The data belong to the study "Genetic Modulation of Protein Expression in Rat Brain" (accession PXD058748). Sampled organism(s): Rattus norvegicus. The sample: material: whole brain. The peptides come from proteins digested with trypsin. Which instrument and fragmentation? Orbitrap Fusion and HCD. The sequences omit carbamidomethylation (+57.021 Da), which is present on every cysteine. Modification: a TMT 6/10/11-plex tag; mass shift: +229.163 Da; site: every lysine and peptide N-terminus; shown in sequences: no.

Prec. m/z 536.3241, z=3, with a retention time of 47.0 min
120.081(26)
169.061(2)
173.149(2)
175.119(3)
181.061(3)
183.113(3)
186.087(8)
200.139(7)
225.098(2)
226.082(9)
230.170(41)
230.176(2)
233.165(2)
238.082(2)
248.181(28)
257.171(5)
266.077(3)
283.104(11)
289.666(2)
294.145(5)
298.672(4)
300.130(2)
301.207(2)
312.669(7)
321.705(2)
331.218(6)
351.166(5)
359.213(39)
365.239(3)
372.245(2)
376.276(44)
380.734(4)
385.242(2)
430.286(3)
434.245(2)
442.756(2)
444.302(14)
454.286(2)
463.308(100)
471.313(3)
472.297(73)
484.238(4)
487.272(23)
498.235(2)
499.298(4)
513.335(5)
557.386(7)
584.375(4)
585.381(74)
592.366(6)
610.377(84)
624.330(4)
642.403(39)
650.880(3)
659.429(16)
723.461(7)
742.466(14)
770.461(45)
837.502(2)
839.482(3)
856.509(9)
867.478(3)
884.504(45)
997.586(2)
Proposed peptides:
1) EILGQNLFSK (high, 99%)
Mods: only the fixed ones
Calculated mass: 1605.9496 Da
Error: +0.5 ppm
Backbone bonds with an ion: 9 of 9
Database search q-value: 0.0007
From protein: Protein HTATIP2 (Htatip2, B0BNF8)
Peak identities:
y1	376.276
y2	463.308
y3	610.377
y4	723.461
y5	837.502
b1	359.213
b2	472.297
b3	585.381
b4	642.403
b5	770.461
b6	884.504
b7	997.586
y3-H2O	592.366
b2-H2O	454.286
b6-NH3	867.478
a1	331.218
a2	444.302
a3	557.386
a5	742.466
a6	856.509
GQ internal	186.087
GQN internal	300.130
imm F	120.081
whole tag	230.170